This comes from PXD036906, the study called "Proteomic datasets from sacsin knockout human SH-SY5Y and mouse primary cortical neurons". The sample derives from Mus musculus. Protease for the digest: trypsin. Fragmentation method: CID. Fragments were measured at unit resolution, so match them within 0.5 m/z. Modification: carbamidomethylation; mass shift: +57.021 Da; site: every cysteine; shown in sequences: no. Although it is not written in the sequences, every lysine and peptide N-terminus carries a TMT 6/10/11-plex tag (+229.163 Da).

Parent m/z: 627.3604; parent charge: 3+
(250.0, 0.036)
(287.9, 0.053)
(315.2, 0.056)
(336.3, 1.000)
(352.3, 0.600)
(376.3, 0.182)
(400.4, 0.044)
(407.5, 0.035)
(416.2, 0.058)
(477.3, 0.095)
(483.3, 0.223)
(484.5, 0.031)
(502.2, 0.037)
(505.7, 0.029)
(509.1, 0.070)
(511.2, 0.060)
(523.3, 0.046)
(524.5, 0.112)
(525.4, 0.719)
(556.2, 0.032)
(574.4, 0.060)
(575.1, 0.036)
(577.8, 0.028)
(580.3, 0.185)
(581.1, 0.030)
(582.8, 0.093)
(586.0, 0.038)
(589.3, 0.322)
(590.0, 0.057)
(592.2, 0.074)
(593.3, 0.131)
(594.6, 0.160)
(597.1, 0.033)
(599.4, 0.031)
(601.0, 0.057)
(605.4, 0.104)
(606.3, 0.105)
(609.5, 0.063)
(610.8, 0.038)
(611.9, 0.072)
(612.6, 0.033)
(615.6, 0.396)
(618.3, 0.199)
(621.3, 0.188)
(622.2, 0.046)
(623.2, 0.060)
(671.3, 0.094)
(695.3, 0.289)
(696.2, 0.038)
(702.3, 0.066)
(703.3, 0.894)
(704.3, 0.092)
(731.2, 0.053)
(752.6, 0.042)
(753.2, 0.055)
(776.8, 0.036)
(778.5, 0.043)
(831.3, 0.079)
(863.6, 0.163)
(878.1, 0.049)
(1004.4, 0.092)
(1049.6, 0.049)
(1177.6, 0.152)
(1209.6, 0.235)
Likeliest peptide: VAPPTPAWQPETK
Certainty: high
Precursor mass error: -0.8 ppm
Intensity explained: 50%
Bonds covered: 8 of 12
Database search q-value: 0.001
Source protein: La-related protein 1 (Larp1, Q6ZQ58)
Specificity: one end was not made by the enzyme
Residues the ladder does not order: V1-A2, P3-T5, P6-A7
Annotation:
* 703.3 = y4
* 525.4 = b8^2
* 352.3 = y4^2
* 589.3 = b9^2
* 695.3 = b5
* 621.3 = precursor-18^3
* 580.3 = b9-18^2
* 376.3 = y1
* 863.6 = b7
* 1177.6 = b9
* 593.3 = y8^2
* 606.3 = y3
* 477.3 = y2
* 704.3 = y4 M+1
* 702.3 = b11^2
* 416.2 = y5^2
* 1049.6 = b8
* 400.4 = b2
* 696.2 = b5 M+1